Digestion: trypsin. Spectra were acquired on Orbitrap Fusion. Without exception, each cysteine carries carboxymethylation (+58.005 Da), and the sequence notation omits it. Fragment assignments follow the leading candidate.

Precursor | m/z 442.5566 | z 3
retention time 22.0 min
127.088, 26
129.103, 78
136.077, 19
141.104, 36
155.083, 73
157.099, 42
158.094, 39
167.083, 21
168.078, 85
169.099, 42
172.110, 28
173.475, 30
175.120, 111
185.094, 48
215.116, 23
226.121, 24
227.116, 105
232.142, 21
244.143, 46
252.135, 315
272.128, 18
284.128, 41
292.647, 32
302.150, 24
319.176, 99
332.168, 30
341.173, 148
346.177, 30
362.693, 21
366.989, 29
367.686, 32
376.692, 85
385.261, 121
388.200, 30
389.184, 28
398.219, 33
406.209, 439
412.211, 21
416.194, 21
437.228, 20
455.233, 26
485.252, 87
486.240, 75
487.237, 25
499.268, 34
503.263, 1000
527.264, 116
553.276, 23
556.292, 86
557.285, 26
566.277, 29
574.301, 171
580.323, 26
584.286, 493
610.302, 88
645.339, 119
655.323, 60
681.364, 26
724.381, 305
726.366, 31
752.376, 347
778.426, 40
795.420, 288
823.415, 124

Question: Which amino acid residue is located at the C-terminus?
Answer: That is arginine (R).

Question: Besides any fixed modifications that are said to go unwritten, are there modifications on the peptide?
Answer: Modifications to report: none.

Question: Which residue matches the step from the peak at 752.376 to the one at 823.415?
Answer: The peaks are 71.039 apart, matching alanine (A) with residue mass 71.037.

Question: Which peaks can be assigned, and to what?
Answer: 175.120 -> y1; 232.142 -> y2; 319.176 -> y3; 406.209 -> y4; 503.263 -> y5; 252.135 -> y5 2+; 574.301 -> y6; 645.339 -> y7; 244.143 -> b2; 398.219 -> b4; 527.264 -> b5; 584.286 -> b6; 292.647 -> b6 2+; 341.173 -> b7 2+; 752.376 -> b8; 376.692 -> b8 2+; 823.415 -> b9; 412.211 -> b9 2+; 158.094 -> y1-NH3; 215.116 -> y2-NH3; 302.150 -> y3-NH3; 388.200 -> y4-H2O; 389.184 -> y4-NH3; 485.252 -> y5-H2O; 486.240 -> y5-NH3; 556.292 -> y6-H2O; 724.381 -> y8-H2O; 362.693 -> y8-H2O 2+; 227.116 -> b2-NH3; 566.277 -> b6-H2O; 332.168 -> b7-H2O 2+; 367.686 -> b8-H2O 2+; 499.268 -> a5; 795.420 -> a9; 127.088 -> internal PG-CO; 141.104 -> internal PA-CO; 155.083 -> internal PG; 157.099 -> internal PS-CO; 167.083 -> internal PS-H2O; 169.099 -> internal PA; 185.094 -> internal PS; 226.121 -> internal GPA; 272.128 -> internal PSS; 284.128 -> internal PGE

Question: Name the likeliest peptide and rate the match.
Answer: SRPGEGPAAPSSGR [confident, 99%]